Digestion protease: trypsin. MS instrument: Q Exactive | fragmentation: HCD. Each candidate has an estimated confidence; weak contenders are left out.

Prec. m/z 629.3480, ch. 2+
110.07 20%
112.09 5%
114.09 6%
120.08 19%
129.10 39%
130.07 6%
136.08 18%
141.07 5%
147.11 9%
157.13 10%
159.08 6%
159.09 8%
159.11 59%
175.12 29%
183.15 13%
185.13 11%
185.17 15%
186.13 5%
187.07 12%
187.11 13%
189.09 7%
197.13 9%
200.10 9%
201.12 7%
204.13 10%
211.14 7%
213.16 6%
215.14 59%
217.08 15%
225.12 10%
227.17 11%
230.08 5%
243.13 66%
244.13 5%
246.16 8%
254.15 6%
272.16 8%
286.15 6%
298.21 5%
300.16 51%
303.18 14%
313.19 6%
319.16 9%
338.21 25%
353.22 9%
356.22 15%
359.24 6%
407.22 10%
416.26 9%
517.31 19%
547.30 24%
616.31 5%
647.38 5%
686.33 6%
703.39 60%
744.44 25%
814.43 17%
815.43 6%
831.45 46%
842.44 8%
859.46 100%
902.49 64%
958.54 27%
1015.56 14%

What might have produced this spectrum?
1. ELLAQGVMIQR | probable

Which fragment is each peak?
112.09,R-NH3 immonium
157.13,int LA-CO
175.12,y1
185.13,int LA
200.10,int AQ
215.14,a2
225.12,b2-H2O
227.17,int LL
243.13,b2
286.15,y2-NH3
298.21,int LLA
303.18,y2
313.19,int LAQ
338.21,b3-H2O
356.22,b3
416.26,y3
547.30,y4
703.39,y6
831.45,y7
842.44,b8
902.49,y8
1015.56,y9
Another precursor seems to contribute: ADLVNNLGTIAR, charge 2, m/z 628.85; its peaks: b2 187.07, y2 246.16, b3 300.16, y3 359.24, y5 517.31, y7 744.44